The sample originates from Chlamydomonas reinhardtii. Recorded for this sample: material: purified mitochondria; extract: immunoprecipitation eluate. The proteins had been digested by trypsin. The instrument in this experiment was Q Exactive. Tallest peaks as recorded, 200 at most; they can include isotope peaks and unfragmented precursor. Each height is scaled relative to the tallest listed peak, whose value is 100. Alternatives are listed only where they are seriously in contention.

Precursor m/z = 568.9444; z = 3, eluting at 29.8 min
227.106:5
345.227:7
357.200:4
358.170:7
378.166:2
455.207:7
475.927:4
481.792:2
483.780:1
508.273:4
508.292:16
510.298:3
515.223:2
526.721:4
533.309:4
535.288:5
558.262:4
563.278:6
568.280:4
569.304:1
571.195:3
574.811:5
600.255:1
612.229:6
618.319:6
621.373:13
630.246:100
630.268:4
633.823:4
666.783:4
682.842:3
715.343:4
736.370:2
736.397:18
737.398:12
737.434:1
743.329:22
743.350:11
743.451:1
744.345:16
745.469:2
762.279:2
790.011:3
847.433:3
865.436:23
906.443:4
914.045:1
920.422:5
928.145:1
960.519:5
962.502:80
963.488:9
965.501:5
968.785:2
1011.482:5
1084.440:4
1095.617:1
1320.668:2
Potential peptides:
1. GRDADDIPEDLYVAR: 99%
Formula: C72H113N21O27
Backbone bonds with an ion: 8 of 14
From protein: Pseudouridine synthase RsuA/RluA-like domain-containing protein (CHLRE_10g428400v5, A0A2K3D9P1)
Protein positions: 500-514
Species: Chlamydomonas reinhardtii
Measured neutral mass: 1703.811 Da
Ion assignments: y3 at 345.227 | y4 at 508.292 | y5 at 621.373 | y6 at 736.397 | y7 at 865.436 | y8 at 962.502 | b5 at 515.223 | b6 at 630.246 | b7 at 743.329 | b10 at 1084.440 | y7-H2O at 847.433 | b6-H2O at 612.229 | parent-NH3^3+ at 563.278 | y6 isotope at 737.398